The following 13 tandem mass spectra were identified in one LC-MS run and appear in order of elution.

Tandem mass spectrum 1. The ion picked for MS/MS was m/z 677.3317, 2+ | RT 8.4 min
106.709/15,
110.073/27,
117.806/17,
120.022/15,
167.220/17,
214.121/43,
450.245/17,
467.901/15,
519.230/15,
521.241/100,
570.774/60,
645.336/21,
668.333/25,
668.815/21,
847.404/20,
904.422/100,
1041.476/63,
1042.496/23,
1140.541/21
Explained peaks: 521.241 = y(11)++, 904.422 = y(10)+, 1041.476 = y(11)+, 570.774 = y(12)++, 214.121 = b(2)+, 110.073 = H immonium, 668.333 = precursor-H2O++, 1140.541 = y(12)+, 645.336 = y(7)+, 668.815 = precursor-NH3++, 847.404 = y(9)+, 450.245 = b(4)+
Peptide call: NVVHGSDSPASAGR [probable, 90%]
Chemical formula: C54H88N20O21 | Precursor error: +4.1 ppm | Source protein: Nucleoside diphosphate kinase (ndk, A0A1M6DXY8) | Measured neutral mass: 1352.649 Da

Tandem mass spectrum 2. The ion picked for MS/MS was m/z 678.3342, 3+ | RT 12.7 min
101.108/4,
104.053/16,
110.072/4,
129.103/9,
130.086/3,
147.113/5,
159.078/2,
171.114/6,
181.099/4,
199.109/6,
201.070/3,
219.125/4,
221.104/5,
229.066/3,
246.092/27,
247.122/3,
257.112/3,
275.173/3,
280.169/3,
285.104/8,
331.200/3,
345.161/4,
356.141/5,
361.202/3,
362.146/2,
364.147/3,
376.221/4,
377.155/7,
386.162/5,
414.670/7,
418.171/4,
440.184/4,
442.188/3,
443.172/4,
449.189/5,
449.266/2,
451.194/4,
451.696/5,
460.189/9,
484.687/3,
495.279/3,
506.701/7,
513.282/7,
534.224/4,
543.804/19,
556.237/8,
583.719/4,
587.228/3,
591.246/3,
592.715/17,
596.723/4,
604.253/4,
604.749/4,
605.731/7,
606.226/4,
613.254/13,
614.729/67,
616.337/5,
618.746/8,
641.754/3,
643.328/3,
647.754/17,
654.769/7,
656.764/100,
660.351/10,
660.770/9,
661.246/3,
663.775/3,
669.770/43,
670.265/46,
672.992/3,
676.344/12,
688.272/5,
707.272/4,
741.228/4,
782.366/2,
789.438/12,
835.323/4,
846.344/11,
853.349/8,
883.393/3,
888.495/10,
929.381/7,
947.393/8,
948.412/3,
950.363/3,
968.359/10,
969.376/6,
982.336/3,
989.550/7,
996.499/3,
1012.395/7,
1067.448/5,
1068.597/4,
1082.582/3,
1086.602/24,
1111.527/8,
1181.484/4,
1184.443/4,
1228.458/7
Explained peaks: 670.265 = b(7)-H2O+, 1086.602 = y(9)+, 543.804 = y(9)++, 104.053 = M immonium, 789.438 = y(6)+, 676.344 = y(5)+, 846.344 = b(9)+, 888.495 = y(7)+, 129.103 = y(1)-H2O+, 947.393 = b(10)+, 285.104 = b(2)+, 989.550 = y(8)+, 414.670 = b(9)-H2O++, 513.282 = y(4)+, 929.381 = b(10)-H2O+, 356.141 = b(3)+, 688.272 = b(7)+, 221.104 = b(2)-CH4SO+, 386.162 = b(8)-H2O++, 147.113 = y(1)+, 110.072 = H immonium, 101.108 = K immonium, 443.172 = b(4)+, 376.221 = y(3)+, 1068.597 = y(9)-H2O+, 883.393 = b(10)-CH4SO+, 587.228 = b(6)+, 495.279 = y(8)++, 130.086 = y(1)-NH3+, 257.112 = a(2)+, 275.173 = y(2)+
Peptide call: M[+15.9949]HASSGTTGTPTVIYHTQK [confident, 99%]
Chemical formula: C86H137N25O30S | Precursor error: +6.1 ppm | Source protein: Phenylacetate-coenzyme A ligase (C3Y92_12505, A0A4P6HLI3) | Measured neutral mass: 2031.981 Da

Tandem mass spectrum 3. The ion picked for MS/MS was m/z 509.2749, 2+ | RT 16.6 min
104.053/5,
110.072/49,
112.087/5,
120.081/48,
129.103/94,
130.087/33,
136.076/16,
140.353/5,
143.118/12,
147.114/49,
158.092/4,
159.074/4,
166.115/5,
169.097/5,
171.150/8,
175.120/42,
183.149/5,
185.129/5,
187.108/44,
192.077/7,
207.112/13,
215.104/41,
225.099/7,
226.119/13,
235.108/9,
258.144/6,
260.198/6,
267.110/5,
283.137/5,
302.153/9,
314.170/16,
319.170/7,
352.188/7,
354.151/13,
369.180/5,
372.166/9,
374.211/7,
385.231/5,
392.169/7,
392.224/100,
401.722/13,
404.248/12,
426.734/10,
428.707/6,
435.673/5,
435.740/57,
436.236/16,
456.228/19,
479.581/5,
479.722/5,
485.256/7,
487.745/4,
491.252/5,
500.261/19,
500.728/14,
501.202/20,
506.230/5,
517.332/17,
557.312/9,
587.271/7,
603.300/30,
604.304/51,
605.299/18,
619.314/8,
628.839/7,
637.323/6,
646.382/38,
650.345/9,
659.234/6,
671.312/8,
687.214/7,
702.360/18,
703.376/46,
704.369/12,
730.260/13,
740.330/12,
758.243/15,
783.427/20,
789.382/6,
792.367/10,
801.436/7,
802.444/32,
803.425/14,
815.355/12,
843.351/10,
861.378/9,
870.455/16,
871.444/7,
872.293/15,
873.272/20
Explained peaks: 392.224 = y(7)++, 129.103 = y(1)-H2O+, 435.740 = y(8)++, 110.072 = H immonium, 147.114 = y(1)+, 120.081 = F immonium, 646.382 = y(6)+, 130.087 = y(1)-NH3+, 501.202 = b(4)+, 783.427 = y(7)+, 500.261 = precursor-H2O++, 517.332 = y(5)+, 870.455 = y(8)+, 354.151 = b(3)-H2O+, 207.112 = a(2)+, 404.248 = y(4)+, 740.330 = b(7)-H2O+, 426.734 = y(8)-H2O++, 235.108 = b(2)+, 372.166 = b(3)+, 671.312 = b(6)+, 871.444 = b(8)+, 260.198 = y(2)+, 258.144 = LGS internal
Peptide call: FSHELGSLK [confident, 99%]
Chemical formula: C46H72N12O14 | Precursor error: +6.0 ppm | Source protein: Methyl-accepting chemotaxis protein (C3Y92_15745, A0A4P6HPI9) | Measured neutral mass: 1016.535 Da
Further peaks fit a co-eluting peptide: DVVVFHSGR [z=2] - 175.120 = y(1)+, 215.104 = b(2)+, 314.170 = b(3)+, 319.170 = y(3)+, 456.228 = y(4)+, 603.300 = y(5)+, 801.436 = y(7)+

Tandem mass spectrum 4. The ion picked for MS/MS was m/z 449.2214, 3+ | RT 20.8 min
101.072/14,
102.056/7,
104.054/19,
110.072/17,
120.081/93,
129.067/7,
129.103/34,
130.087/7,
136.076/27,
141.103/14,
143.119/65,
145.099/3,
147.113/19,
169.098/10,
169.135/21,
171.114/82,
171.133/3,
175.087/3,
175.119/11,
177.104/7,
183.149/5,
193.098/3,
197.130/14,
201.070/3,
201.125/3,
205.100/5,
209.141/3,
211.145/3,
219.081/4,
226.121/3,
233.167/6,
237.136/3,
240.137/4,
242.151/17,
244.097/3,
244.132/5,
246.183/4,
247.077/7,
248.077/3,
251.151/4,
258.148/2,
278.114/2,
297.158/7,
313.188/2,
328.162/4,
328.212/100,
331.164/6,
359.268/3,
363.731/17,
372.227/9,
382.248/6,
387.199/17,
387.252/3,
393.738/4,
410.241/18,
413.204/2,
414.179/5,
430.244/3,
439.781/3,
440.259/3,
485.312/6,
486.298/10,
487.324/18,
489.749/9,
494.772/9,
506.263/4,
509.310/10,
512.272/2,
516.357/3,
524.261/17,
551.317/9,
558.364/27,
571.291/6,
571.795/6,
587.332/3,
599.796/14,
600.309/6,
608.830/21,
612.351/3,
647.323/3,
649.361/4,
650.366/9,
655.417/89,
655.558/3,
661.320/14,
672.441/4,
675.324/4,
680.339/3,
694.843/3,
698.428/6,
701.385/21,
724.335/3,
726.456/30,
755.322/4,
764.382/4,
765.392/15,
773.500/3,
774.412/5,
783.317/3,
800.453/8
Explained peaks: 120.081 = F immonium, 136.076 = Y immonium, 110.072 = H immonium, 387.199 = y(3)+, 524.261 = y(4)+, 661.320 = y(5)+, 599.796 = y(10)++, 175.119 = y(1)+, 489.749 = y(8)++, 177.104 = a(2)+, 331.164 = y(5)++, 571.795 = y(9)++ isotope, 571.291 = y(9)++, 774.412 = y(6)+, 205.100 = b(2)+, 278.114 = GYG internal
Peptide call: FGYGFIHHPDR [confident, 99%]
Chemical formula: C64H84N18O15 | Precursor error: +4.5 ppm | Measured neutral mass: 1344.642 Da
Further peaks fit a co-eluting peptide: GLAPAGALVK [z=2] - 147.113 = y(1)+, 171.114 = b(2)+, 242.151 = b(3)+, 246.183 = y(2)+, 359.268 = y(3)+, 410.241 = b(5)+, 487.324 = y(5)+, 558.364 = y(6)+, 655.417 = y(7)+, 726.456 = y(8)+

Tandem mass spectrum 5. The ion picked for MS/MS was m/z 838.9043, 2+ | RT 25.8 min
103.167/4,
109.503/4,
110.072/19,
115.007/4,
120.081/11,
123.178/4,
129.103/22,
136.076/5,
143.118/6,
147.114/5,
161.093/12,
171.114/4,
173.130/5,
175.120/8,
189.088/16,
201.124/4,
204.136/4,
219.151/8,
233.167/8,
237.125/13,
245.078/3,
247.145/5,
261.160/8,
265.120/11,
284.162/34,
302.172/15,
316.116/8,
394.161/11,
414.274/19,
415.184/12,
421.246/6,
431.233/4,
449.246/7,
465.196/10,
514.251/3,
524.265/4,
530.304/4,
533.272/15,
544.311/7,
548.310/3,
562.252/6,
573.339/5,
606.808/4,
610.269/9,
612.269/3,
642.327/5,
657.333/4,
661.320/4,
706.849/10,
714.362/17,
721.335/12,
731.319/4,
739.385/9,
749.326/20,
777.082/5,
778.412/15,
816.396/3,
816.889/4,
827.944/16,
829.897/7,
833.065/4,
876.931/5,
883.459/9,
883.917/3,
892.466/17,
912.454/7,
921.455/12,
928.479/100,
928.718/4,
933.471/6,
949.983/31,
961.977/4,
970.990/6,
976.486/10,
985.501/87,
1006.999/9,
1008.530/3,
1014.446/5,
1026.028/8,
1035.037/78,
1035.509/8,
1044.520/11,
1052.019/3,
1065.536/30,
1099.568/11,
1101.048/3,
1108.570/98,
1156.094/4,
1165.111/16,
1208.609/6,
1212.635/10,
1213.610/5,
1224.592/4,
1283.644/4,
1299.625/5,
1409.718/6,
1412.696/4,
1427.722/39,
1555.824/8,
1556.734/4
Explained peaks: 928.479 = y(8)+, 1065.536 = y(9)+, 749.326 = b(6)+, 110.072 = H immonium, 533.272 = y(9)++, 237.125 = a(2)+, 721.335 = a(6)+, 415.184 = EEVG internal, 120.081 = F immonium, 265.120 = b(2)+, 394.161 = b(3)+, 706.849 = y(12)++, 465.196 = b(4)+, 175.120 = y(1)+, 829.897 = precursor-H2O++, 642.327 = y(11)++, 136.076 = Y immonium, 573.339 = y(5)+, 1283.644 = y(11)+, 606.808 = y(10)++, 524.265 = y(9)-H2O++, 1412.696 = y(12)+, 731.319 = b(6)-H2O+, 612.269 = b(5)+
Peptide call: TYEAFHPEEVGLER [confident, 99%]
Chemical formula: C75H109N19O25 | Precursor error: +5.9 ppm | Measured neutral mass: 1675.794 Da

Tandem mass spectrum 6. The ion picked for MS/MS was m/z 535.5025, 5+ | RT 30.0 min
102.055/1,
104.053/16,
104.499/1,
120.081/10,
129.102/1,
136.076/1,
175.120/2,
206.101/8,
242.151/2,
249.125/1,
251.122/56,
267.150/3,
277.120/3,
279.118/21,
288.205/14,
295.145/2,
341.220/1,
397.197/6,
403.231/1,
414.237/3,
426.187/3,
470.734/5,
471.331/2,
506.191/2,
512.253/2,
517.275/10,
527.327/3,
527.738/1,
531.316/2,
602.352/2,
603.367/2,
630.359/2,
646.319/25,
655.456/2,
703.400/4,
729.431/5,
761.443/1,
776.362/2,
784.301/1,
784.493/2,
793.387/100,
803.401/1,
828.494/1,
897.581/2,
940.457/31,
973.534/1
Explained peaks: 104.053 = M immonium, 527.327 = b(5)+, 414.237 = b(4)+, 784.493 = y(7)+, 655.456 = y(6)+, 897.581 = y(8)+, 471.331 = y(4)+, 102.055 = E immonium, 129.102 = y(1)-H2O+
Peptide call: KGEVLLEANHPMTQEVLEALPVKK [probable, 90%]
Chemical formula: C119H201N31O36S | Precursor error: +7.1 ppm | Source protein: DNA-directed RNA polymerase subunit beta (rpoB, A0A4P6HLU9) | Measured neutral mass: 2672.476 Da
Further peaks fit a co-eluting peptide: MFFENDIR [z=2] - 175.120 = y(1)+, 279.118 = b(2)+, 288.205 = y(2)+, 403.231 = y(3)+, 426.187 = b(3)+, 517.275 = y(4)+, 646.319 = y(5)+, 784.301 = b(6)+, 793.387 = y(6)+, 940.457 = y(7)+

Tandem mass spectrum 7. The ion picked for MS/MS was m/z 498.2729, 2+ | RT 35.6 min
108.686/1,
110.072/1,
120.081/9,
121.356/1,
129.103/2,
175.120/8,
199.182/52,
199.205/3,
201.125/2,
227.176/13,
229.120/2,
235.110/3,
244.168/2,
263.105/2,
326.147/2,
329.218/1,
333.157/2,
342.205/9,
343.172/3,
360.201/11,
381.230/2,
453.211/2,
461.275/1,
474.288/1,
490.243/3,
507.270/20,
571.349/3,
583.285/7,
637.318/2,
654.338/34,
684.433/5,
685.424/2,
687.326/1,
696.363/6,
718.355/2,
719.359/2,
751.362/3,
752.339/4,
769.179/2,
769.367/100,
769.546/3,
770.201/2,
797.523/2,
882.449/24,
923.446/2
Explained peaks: 769.367 = y(6)+, 199.182 = a(2)+, 654.338 = y(5)+, 882.449 = y(7)+, 507.270 = y(4)+, 227.176 = b(2)+, 360.201 = y(3)+, 120.081 = F immonium, 342.205 = b(3)+, 175.120 = y(1)+, 752.339 = y(6)-NH3+, 490.243 = y(4)-NH3+, 343.172 = y(3)-NH3+, 235.110 = DF-CO internal, 751.362 = y(6)-H2O+, 201.125 = LD-CO internal, 263.105 = DF internal, 637.318 = y(5)-NH3+, 333.157 = FGQ internal, 229.120 = LD internal
Peptide call: LLDFFGQR [confident, 99%]
Chemical formula: C47H70N12O12 | Precursor error: +7.7 ppm | Source protein: Glycine--tRNA ligase beta subunit (glyS, A0A4P6HJZ1) | Measured neutral mass: 994.531 Da
Further peaks fit a co-eluting peptide: KTVLELLLSDHPK [z=3] - 244.168 = y(2)+, 329.218 = b(3)+, 571.349 = b(5)+, 583.285 = y(5)+, 684.433 = b(6)+

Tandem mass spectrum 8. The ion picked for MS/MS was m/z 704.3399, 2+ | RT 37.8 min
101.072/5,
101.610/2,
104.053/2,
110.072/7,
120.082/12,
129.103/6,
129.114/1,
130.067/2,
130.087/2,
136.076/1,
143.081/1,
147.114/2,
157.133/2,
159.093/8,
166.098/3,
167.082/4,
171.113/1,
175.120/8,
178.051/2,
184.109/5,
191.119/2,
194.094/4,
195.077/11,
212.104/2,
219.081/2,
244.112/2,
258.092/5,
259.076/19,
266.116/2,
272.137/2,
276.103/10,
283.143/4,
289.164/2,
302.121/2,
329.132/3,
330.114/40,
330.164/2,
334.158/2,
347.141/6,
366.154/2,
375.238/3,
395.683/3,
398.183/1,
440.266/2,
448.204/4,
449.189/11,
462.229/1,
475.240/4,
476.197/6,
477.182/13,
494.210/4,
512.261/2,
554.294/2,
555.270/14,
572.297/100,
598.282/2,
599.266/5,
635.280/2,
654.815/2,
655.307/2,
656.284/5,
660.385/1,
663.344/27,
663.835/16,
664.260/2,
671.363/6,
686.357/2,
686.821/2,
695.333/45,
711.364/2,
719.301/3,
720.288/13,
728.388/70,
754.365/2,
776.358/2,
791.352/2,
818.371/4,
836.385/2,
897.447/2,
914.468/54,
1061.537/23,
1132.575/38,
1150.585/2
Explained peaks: 572.297 = y(4)+, 728.388 = y(6)+, 914.468 = y(7)+, 695.333 = precursor-H2O++, 330.114 = b(3)-NH3+, 1132.575 = y(9)+, 1061.537 = y(8)+, 259.076 = b(2)-NH3+, 555.270 = y(4)-NH3+, 720.288 = b(6)-NH3+, 477.182 = b(4)-NH3+, 120.082 = F immonium, 276.103 = b(2)+, 175.120 = y(1)+, 159.093 = W immonium, 671.363 = y(5)+, 347.141 = b(3)+, 476.197 = b(4)-H2O+, 101.072 = a(1)+, 258.092 = b(2)-H2O+, 494.210 = b(4)+, 818.371 = b(7)-H2O+, 283.143 = b(3)-CH4SO+, 475.240 = y(3)+, 329.132 = b(3)-H2O+, 719.301 = b(6)-H2O+, 334.158 = FW internal, 897.447 = y(7)-NH3+, 212.104 = b(2)-CH4SO+, 219.081 = M[+15.9949]A internal, 272.137 = y(2)-NH3+, 289.164 = y(2)+, 104.053 = M immonium, 244.112 = WG internal, 836.385 = b(7)+, 711.364 = y(6)-NH3+, 398.183 = PWN internal, 129.114 = R immonium
Peptide call: QM[+15.9949]AFWGVPWNR [confident, 99%]
Chemical formula: C66H90N18O15S | Precursor error: +7.0 ppm | Source protein: succinate dehydrogenase (C3Y92_04765, A0A4P6HHJ3) | Measured neutral mass: 1406.665 Da

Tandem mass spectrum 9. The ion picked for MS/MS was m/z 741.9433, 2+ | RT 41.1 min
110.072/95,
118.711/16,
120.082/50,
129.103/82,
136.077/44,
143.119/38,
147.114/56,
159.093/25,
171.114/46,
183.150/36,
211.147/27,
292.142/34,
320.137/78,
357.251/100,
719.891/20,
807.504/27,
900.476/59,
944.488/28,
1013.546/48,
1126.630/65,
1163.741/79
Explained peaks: 357.251 = y(3)+, 110.072 = H immonium, 129.103 = y(1)-H2O+, 1163.741 = y(11)+, 320.137 = b(3)+, 1126.630 = b(11)+, 147.114 = y(1)+, 1013.546 = b(10)+, 171.114 = GL internal, 143.119 = GL-CO internal, 183.150 = LP-CO internal, 292.142 = a(3)+, 211.147 = LP internal
Peptide call: [-17.0265]-QAHPGLVVDLLPIK [probable, 90%]
Chemical formula: C70H115N17O18 | Precursor error: +7.7 ppm | Source protein: Porphobilinogen deaminase (hemC, A0A4P6HNC7) | Measured neutral mass: 1481.872 Da

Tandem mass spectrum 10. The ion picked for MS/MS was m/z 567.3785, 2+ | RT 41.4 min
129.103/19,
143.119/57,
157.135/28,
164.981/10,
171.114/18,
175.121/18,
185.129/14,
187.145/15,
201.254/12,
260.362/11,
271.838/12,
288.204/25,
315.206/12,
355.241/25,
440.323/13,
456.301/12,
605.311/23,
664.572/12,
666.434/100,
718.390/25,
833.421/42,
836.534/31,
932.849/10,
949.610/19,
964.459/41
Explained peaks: 666.434 = y(6)+, 143.119 = LG-CO internal, 836.534 = y(8)+, 157.135 = a(2)+, 288.204 = y(2)+, 355.241 = b(4)+, 949.610 = y(9)+, 171.114 = LG internal, 175.121 = y(1)+, 185.129 = b(2)+, 456.301 = y(4)+
Peptide call: AILGLPIPAIR [confident, 99%]
Chemical formula: C54H96N14O12 | Precursor error: +8.1 ppm | Source protein: Formate-dependent phosphoribosylglycinamide formyltransferase (purT, A0A4P6HHF1) | Measured neutral mass: 1132.742 Da

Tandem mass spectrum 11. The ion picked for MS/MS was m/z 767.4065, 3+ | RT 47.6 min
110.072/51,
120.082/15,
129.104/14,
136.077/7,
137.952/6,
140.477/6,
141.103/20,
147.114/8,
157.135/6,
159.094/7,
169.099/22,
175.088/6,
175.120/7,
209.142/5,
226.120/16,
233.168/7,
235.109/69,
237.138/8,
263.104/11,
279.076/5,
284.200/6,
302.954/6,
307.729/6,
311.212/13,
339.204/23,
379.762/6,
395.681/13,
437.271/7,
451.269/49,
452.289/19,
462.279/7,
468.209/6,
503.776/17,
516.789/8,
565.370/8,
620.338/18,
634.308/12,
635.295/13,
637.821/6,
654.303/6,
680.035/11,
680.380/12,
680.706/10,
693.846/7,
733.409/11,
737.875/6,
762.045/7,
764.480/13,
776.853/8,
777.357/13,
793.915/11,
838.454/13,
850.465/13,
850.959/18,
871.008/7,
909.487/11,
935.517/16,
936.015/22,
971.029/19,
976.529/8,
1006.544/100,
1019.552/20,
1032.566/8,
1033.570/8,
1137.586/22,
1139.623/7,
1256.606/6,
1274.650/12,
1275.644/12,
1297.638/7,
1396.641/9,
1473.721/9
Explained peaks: 1006.544 = y(10)+, 235.109 = a(2)+, 110.072 = H immonium, 339.204 = PAGI internal, 169.099 = PA internal, 1137.586 = y(11)+, 936.015 = y(18)++ isotope, 141.103 = PA-CO internal, 1019.552 = y(20)++, 971.029 = y(19)++, 452.289 = PAGIL internal, 620.338 = y(6)+, 850.959 = y(16)++ isotope, 503.776 = y(10)++, 935.517 = y(18)++, 226.120 = PAG internal, 120.082 = F immonium, 129.104 = y(1)-H2O+, 838.454 = y(8)+, 850.465 = y(16)++, 1275.644 = y(12)+ isotope, 1274.650 = y(12)+, 263.104 = b(2)+, 793.915 = y(15)++, 909.487 = y(9)+, 1473.721 = y(14)+, 147.114 = y(1)+, 462.279 = y(4)+, 1256.606 = y(12)-H2O+, 637.821 = y(12)++, 468.209 = AQHM internal, 284.200 = GIL internal
Peptide call: DFPAGILIAQHMPAAFTGPFAK [confident, 99%]
Chemical formula: C109H162N26O27S | Precursor error: +6.7 ppm | Source protein: Protein-glutamate methylesterase/protein-glutamine glutaminase (cheB, A0A4P6HJA2) | Measured neutral mass: 2299.198 Da

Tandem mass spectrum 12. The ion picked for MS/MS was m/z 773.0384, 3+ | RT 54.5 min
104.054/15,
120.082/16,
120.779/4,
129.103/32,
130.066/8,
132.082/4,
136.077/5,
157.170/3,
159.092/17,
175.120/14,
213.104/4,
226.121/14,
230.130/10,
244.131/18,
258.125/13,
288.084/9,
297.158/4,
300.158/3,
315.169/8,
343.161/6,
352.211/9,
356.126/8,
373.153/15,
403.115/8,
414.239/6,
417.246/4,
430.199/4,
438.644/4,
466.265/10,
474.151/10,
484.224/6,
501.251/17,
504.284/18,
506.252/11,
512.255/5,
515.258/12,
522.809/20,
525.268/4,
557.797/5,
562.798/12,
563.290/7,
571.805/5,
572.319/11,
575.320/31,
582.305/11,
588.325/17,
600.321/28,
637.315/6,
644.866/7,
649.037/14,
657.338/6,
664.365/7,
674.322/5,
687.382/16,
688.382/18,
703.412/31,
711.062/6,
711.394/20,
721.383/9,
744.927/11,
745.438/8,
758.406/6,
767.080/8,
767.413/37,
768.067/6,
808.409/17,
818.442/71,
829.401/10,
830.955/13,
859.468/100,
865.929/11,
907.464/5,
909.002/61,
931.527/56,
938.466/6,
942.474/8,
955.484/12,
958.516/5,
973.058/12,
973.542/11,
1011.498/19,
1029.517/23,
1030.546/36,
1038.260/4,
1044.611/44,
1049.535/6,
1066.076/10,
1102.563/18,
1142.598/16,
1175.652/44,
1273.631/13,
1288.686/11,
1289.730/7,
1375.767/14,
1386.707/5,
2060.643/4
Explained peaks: 1102.563 = y(10)+, 808.409 = y(8)+, 120.082 = F immonium, 955.484 = y(9)+, 865.929 = y(16)++, 474.151 = b(5)+, 466.265 = y(4)+, 288.084 = b(3)+, 721.383 = y(7)+, 403.115 = b(4)+, 664.365 = y(6)+, 938.466 = y(9)-NH3+
Peptide call: DGDDAIAEIESVFFSGPTGRPH [probable, 90%]
Chemical formula: C101H149N27O36 | Precursor error: +11.9 ppm | Source protein: Histidine kinase (C3Y92_18745, A0A4P6HPE6) | Measured neutral mass: 2316.093 Da
Further peaks fit a co-eluting peptide: WADKVGGDISIMLLDKASLER [z=3] - 175.120 = y(1)+, 258.125 = b(2)+, 373.153 = b(3)+, 501.251 = b(4)+, 504.284 = y(4)+, 575.320 = y(5)+, 600.321 = b(5)+, 657.338 = b(6)+, 703.412 = y(6)+, 818.442 = y(7)+, 931.527 = y(8)+, 942.474 = b(9)+, 1029.517 = b(10)+, 1044.611 = y(9)+, 1142.598 = b(11)+, 1175.652 = y(10)+, 1273.631 = b(12)+, 1375.767 = y(12)+

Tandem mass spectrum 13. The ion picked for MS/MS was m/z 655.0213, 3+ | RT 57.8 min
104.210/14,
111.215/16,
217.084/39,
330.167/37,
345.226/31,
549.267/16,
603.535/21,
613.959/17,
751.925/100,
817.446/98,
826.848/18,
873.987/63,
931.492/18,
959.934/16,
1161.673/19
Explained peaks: 751.925 = y(13)++, 817.446 = y(14)++, 873.987 = y(15)++, 217.084 = b(2)+, 330.167 = b(3)+, 345.226 = y(3)+, 931.492 = y(16)++
Peptide call: TDLMGLVREDLIFDLGR [probable, 90%]
Chemical formula: C86H143N23O27S | Precursor error: +9.0 ppm | Source protein: Adenylyl-sulfate reductase subunit alpha (aprA, A0A4P6HRV0) | Measured neutral mass: 1962.042 Da

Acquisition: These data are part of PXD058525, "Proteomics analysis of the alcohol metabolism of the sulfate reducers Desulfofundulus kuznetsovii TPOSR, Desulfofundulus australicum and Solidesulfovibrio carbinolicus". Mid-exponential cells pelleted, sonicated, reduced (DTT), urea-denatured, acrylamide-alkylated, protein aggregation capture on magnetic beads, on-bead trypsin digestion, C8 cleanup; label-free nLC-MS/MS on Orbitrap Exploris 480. Sample details: material: cells; genotype: wild type; treatment: electron donor: methanol; dose: 20 mM; medium: sulfate basal medium with cobalt and vitamin B12; time: mid-exponential phase. Proteins were cut into peptides with trypsin. Data were collected with HCD fragmentation on Orbitrap Exploris 480.